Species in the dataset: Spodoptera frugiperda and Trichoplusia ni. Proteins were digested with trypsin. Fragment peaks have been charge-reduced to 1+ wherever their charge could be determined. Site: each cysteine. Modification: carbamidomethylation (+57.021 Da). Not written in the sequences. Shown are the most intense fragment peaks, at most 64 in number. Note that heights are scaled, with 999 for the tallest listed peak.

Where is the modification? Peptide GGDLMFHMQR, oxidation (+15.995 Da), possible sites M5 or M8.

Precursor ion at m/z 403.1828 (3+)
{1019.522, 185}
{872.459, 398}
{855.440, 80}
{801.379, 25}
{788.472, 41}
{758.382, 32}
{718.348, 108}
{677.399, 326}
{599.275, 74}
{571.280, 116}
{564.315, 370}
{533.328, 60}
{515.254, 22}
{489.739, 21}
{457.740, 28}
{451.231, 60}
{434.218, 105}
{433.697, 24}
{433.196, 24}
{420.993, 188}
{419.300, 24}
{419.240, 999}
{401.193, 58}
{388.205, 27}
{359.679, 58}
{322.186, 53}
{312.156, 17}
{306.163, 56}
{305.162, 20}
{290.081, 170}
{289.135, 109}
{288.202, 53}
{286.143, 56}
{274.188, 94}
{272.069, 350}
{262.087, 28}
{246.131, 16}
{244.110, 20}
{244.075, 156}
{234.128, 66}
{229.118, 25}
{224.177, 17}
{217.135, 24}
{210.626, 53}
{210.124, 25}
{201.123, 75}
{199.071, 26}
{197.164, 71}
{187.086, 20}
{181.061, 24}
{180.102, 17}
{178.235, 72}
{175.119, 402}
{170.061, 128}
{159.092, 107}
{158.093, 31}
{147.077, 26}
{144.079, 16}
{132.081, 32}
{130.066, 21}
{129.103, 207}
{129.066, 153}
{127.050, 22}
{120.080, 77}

Site assignment: M5 (GGDLM(+15.99)FHMQR). The ion evidence from y3 at 434.218, y4 at 571.280 and y5 at 718.348 matches a modified M5 and not a modification on M8.

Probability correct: 0.95
Annotation: 175.119 is y1 | 434.218 is y3 | 571.280 is y4 | 286.143 is y4++ | 718.348 is y5 | 359.679 is y5++ | 433.196 is y6++ | 489.739 is y7++ | 158.093 is y1-NH3 | 457.740 is y7-CH4SO++ | 120.080 is immonium F | 433.697 is y6++ iso1